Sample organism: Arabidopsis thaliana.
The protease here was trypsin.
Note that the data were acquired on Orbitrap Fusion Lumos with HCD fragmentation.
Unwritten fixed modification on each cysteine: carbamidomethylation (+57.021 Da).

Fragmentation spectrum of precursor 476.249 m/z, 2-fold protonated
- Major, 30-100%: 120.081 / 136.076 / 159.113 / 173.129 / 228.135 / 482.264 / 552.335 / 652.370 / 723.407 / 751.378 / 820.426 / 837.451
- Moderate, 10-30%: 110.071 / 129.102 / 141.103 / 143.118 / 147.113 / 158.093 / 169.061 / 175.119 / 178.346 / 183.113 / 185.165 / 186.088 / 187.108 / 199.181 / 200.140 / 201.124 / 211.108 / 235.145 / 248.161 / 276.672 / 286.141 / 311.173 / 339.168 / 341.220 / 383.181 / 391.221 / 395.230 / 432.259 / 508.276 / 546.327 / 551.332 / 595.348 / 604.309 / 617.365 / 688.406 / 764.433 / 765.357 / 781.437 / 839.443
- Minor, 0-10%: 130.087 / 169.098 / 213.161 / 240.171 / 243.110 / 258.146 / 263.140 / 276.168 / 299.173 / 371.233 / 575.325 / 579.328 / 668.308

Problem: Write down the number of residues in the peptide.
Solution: Number of residues: 9.

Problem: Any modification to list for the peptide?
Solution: No, nothing to report.

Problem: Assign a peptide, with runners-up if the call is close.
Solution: SLFGDSAVR
Certainty: 95%

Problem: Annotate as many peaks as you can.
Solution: y1 (175.119), y4 (432.259), y6 (604.309), y7 (751.378), b2 (201.124), y1-17 (158.093), b2-18 (183.113), a2 (173.129), imm(F) (120.081)
Probable second peptide in the scan: INAGLSFTK, charge 2, m/z 475.77; its peaks: y1 (147.113), b2 (228.135), y2 (248.161), b3 (299.173), y3 (395.230), y4 (482.264), y5 (595.348), y6 (652.370), y7 (723.407), y8 (837.451)